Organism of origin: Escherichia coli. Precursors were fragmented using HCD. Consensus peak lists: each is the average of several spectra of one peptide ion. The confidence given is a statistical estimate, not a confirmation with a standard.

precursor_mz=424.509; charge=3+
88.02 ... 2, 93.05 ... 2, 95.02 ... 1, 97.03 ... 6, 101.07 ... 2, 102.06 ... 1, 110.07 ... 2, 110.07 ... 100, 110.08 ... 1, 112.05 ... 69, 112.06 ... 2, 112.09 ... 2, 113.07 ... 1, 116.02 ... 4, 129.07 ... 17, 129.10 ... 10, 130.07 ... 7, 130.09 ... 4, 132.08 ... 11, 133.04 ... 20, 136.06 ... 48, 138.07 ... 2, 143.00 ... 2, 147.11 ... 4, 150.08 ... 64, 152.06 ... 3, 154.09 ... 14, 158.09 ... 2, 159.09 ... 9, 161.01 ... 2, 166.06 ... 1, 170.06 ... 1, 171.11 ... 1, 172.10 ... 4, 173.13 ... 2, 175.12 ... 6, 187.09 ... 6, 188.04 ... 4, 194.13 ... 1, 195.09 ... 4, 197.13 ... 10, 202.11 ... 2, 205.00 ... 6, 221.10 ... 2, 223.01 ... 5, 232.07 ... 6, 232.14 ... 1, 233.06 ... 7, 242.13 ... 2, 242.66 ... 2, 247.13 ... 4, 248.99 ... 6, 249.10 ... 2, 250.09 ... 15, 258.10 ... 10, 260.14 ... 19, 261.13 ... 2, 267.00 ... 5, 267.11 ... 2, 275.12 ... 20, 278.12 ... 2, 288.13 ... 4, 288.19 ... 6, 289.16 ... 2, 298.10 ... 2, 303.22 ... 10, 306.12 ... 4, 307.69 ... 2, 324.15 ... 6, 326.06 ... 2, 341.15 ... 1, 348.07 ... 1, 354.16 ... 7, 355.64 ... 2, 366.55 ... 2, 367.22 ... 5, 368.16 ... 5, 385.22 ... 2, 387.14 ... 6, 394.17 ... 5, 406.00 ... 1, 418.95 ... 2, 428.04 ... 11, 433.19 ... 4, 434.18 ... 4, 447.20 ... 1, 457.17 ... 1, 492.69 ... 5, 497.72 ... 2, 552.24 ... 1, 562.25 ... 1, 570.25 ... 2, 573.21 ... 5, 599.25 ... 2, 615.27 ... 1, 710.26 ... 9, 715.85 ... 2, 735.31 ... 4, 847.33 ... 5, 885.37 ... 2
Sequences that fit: {"TWHHHGEHC(cam)A": "very high, 99%"}
Modifications: carbamidomethylation on C9
Theoretical neutral mass: 1270.5050 Da
Bond coverage: 6 of 9
Organism: Escherichia coli
Peaks accounted for: {"250.09": "y2", "387.14": "y3", "573.21": "y5", "710.26": "y6", "355.64": "y6²⁺", "847.33": "y7", "492.69": "y8²⁺", "288.13": "b2", "562.25": "b4", "885.37": "b7", "232.07": "y2-H2O", "341.15": "b5-H2O²⁺", "260.14": "a2", "102.06": "immonium E", "110.07": "immonium H", "133.04": "immonium C(cam)", "159.09": "immonium W"}